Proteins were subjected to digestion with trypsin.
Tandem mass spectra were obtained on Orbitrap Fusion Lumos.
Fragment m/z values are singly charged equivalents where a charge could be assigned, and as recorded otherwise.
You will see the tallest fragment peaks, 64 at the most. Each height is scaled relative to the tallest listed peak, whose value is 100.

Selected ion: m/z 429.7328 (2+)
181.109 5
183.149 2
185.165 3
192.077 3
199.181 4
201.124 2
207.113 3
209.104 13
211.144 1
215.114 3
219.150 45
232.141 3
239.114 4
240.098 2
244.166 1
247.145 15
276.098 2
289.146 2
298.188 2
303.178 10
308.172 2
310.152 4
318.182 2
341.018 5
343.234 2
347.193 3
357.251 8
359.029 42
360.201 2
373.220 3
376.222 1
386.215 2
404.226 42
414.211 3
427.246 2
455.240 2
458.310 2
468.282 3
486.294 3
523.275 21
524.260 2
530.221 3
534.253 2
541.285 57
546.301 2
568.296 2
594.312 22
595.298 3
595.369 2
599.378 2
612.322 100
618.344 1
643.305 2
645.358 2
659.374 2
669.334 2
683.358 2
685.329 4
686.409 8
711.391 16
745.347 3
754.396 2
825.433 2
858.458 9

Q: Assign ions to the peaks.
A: 232.14: y2, 303.18: y3, 404.23: y4, 541.29: y5, 612.32: y6, 711.39: y7, 247.15: b2, 318.18: b3, 455.24: b4, 215.11: y2-NH3, 386.22: y4-H2O, 523.28: y5-H2O, 524.26: y5-NH3, 594.31: y6-H2O, 595.30: y6-NH3, 347.19: y7-H2O^2, 219.15: a2, 427.25: a4, 858.46: parent, 181.11: int. AH-CO, 209.10: int. AH, 239.11: int. HT, 308.17: int. VAH, 310.15: int. AHT

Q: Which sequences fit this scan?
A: FVAHTAGR (99%)

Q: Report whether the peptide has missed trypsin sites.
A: None.

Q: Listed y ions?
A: y2, y3, y4, y5, y6 and y7.

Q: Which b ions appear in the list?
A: b2, b3 and b4.

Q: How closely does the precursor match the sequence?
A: With a calculated m/z of 429.7327, the error comes to +0.3 ppm.